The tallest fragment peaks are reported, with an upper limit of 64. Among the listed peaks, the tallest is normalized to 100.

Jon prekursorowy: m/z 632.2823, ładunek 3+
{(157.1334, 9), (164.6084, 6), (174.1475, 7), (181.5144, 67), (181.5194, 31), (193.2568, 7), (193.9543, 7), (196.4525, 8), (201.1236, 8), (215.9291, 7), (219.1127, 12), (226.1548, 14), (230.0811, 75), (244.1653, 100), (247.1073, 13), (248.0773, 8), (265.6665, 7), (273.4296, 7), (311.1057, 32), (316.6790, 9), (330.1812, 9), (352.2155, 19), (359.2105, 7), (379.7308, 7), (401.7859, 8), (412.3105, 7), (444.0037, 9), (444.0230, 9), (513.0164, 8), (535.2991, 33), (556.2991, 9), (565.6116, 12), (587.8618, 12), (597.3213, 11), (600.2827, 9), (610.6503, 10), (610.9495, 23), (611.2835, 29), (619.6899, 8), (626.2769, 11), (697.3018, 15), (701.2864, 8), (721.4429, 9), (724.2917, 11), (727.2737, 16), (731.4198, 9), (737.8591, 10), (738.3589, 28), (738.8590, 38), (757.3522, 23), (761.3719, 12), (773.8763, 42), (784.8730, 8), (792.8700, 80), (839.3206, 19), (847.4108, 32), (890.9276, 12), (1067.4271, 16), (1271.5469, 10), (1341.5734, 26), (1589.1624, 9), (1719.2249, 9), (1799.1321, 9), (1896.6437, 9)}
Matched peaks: 244.17 is y2, 597.32 is y10^2+, 757.35 is y12^2+, 792.87 is y13^2+, 311.11 is b2, 727.27 is b11^2+, 226.15 is y2-H2O, 247.11 is b2-CH4SO, 610.95 is precursor-CH4SO^3+, 626.28 is precursor-H2O^3+, 611.28 is precursor-CH4SO^3+ isotope
Proposed peptide: YM[Oxidation]AC[Carbamidomethyl]C[Carbamidomethyl]LM[Oxidation]YRGDVVPK
Reliability: high
Formula: C80H127N21O24S4 | Monoisotopic mass: 1893.8246 Da | Explained intensity: 31% | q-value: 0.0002 | Stretches of unproven order: Y1-M2, L6-D11, P14-K15

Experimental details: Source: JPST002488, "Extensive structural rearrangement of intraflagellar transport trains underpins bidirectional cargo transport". This one is from Chlamydomonas reinhardtii. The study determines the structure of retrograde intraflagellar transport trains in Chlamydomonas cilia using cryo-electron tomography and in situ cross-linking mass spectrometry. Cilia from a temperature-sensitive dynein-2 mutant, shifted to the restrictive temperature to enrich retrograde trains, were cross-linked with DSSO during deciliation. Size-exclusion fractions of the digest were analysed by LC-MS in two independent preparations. The sample: strain: CC-4422 (dhc1b-3, mt+); genotype: dhc1b-3 temperature-sensitive dynein-2 heavy chain mutant; material: cilia; treatment: 34 °C for 10 hours, in situ DSSO cross-linking; medium: Tris-acetate-phosphate (TAP); extract: DSSO cross-linked peptides, size exclusion chromatography fraction; fraction: SEC C4. Cleavage enzyme: trypsin. Which instrument? Orbitrap Eclipse.